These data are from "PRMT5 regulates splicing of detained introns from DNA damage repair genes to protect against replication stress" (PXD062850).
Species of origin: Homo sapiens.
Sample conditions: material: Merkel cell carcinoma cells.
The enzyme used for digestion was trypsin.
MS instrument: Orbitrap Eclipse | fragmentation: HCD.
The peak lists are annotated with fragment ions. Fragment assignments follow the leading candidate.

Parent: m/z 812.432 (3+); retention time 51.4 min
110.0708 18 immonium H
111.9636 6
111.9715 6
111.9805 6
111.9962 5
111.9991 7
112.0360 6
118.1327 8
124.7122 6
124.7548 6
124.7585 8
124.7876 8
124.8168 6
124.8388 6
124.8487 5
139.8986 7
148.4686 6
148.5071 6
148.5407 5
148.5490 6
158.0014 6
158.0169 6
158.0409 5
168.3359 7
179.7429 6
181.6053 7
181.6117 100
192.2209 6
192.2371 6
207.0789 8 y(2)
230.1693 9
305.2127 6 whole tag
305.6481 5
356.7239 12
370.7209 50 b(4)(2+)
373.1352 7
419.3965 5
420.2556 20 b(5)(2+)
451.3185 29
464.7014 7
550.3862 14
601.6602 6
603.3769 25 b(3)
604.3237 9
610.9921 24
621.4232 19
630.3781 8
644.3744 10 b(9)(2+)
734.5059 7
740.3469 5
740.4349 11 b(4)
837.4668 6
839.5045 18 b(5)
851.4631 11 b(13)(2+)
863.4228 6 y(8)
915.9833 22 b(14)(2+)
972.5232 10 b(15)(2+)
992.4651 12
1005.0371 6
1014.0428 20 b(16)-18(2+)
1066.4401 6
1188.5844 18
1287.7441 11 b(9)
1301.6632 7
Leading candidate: (tmtpro)-LGQHVPTLHPTSEELTIAGM
Match confidence: 0.90
Monoisotopic mass: 2434.2851 Da | Matched intensity: 33% | Cleavages seen: 9 of 19